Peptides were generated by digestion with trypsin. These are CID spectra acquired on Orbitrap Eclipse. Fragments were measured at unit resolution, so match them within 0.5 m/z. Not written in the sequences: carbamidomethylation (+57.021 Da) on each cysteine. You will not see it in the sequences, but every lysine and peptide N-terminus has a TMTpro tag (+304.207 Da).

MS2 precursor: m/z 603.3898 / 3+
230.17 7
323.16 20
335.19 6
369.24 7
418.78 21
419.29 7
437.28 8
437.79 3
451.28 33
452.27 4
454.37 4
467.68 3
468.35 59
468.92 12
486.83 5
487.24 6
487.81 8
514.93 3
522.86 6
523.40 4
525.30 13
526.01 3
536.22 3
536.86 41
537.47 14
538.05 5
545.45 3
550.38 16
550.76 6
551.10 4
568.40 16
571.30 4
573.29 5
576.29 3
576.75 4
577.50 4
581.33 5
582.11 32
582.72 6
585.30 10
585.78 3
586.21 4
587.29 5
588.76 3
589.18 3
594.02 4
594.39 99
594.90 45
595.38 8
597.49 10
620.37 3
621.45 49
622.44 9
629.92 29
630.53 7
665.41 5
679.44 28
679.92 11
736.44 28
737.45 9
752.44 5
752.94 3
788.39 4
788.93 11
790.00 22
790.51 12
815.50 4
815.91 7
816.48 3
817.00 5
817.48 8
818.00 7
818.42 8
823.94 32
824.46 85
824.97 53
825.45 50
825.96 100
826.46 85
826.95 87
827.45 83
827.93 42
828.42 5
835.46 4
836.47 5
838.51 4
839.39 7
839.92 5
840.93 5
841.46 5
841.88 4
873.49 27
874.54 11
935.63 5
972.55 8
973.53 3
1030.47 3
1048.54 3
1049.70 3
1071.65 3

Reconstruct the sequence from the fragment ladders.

The precursor's neutral mass is 1807.148 Da, given m/z 603.3898 and charge 3+.

In the y series, reading runs from the C-terminus and begins at water plus a proton (19.018):
y1 451.28: +432.26 = K(+304.21)
y2 550.38: +99.10 = V
y3 621.45: +71.07 = A
y4 736.44: +114.99 = D
y5 873.49: +137.05 = H
y6 972.55: +99.06 = V
y7 1071.65: +99.10 = V
Delta mass, final y ion to intact peptide (MH+): 736.50 = K(+304.21) with the terminal +304.21

The peptide that matches is KVVHDAVK, with a calculated mass of 1807.150 Da.

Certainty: secure
Annotation: 594.39 b5(2+), 468.35 b3(2+), 621.45 y3, 451.28 y1, 629.92 b6(2+), 736.44 y4, 679.44 b7(2+), 873.49 y5, 418.78 b2(2+), 550.38 y2, 874.54 y5 13C, 597.49 precursor-18(3+), 585.30 b5-18(2+), 622.44 y3 13C, 437.28 y5(2+), 972.55 y6, 935.63 b3, 486.83 y6(2+), 452.27 y1 13C, 973.53 y6 13C, 1071.65 y7